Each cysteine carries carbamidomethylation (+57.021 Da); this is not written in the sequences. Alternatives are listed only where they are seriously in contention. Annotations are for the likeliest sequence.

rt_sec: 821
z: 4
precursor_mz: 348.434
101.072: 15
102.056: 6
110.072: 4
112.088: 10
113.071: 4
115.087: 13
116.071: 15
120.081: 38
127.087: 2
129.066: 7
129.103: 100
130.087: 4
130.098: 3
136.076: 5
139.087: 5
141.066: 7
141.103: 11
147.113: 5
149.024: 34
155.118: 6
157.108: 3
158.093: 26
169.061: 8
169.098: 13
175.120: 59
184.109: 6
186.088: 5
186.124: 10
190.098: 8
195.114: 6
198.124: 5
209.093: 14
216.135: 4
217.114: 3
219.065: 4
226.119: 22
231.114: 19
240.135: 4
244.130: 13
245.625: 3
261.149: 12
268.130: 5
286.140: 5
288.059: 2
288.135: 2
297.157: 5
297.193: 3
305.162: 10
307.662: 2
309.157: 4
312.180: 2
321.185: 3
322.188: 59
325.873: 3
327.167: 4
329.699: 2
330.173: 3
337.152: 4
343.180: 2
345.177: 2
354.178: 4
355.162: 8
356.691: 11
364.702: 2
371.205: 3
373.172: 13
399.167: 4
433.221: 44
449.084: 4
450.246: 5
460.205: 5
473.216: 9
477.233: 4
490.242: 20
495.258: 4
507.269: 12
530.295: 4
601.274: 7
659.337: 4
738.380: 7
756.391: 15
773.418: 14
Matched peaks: y1 = 175.12 | y2 = 322.19 | y3 = 450.25 | y4 = 507.27 | b2 = 244.13 | b3 = 373.17 | b4 = 460.21 | b6++ = 343.18 | b7 = 756.39 | y1-H2O = 157.11 | y1-NH3 = 158.09 | y2-NH3 = 305.16 | y3-NH3 = 433.22 | y3-NH3++ = 217.11 | y4-NH3 = 490.24 | y4-NH3++ = 245.63 | b2-H2O = 226.12 | b3-H2O = 355.16 | b5-NH3++ = 286.14 | b7-H2O = 738.38 | a2 = 216.14 | a3 = 345.18 | PA-CO internal = 141.10 | PA internal = 169.10 | QG internal = 186.09 | PAQ internal = 297.16 | KPA internal = 297.19 | PAQG internal = 354.18 | immonium Q = 101.07 | immonium E = 102.06 | immonium R-NH3 = 112.09 | immonium F = 120.08
Putative peptide: DKESKPAQGQFR
Confidence: secure
Modified residues: none
Molecular formula: C59H95N19O20
Calculated monoisotopic mass: 1389.7001 Da
Intensity explained: 52%
Protein match: Collagen alpha-1(XIV) chain (COL14A1, A0A9L0RD15)
Location: 105-116
Neutral mass: 1389.707 Da

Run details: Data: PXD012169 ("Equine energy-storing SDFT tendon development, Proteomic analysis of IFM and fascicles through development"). Biological source: Equus caballus. The digestion used trypsin. Mass spectrometer used: Q Exactive.